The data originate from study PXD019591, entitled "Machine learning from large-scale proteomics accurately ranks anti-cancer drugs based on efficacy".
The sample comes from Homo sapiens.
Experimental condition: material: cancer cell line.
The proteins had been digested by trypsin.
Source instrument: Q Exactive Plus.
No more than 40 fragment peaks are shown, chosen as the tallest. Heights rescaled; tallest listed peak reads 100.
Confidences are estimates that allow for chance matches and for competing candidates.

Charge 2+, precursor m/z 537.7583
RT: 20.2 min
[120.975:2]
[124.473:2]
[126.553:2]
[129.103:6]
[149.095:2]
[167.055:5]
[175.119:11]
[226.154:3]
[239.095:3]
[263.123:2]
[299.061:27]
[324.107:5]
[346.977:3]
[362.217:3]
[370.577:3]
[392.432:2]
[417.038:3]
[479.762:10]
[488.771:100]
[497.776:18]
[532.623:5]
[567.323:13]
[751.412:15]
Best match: RS[Phospho]PSPPPTR (90%)
Modified residues: phosphorylation on S2; Mass error: +0.1 ppm; Explained intensity: 59%; Bonds covered: 3 of 8; Protein: Serine/arginine repetitive matrix protein 1 (SRRM1, Q8IYB3); Residues: 548-556; Protein's organism: Homo sapiens; Measured neutral mass: 1073.502 Da; Residues the ladder does not order: R1-S2, P3-S4, P5-T8
Marked peaks:
[120.975:2] = n/a
[124.473:2] = n/a
[126.553:2] = n/a
[129.103:6] = n/a
[149.095:2] = n/a
[167.055:5] = n/a
[175.119:11] = y1
[226.154:3] = n/a
[239.095:3] = n/a
[263.123:2] = n/a
[299.061:27] = n/a
[324.107:5] = b2
[346.977:3] = n/a
[362.217:3] = n/a
[370.577:3] = n/a
[392.432:2] = n/a
[417.038:3] = n/a
[479.762:10] = n/a
[488.771:100] = p-98(2+)
[497.776:18] = n/a
[532.623:5] = n/a
[567.323:13] = y5
[751.412:15] = y7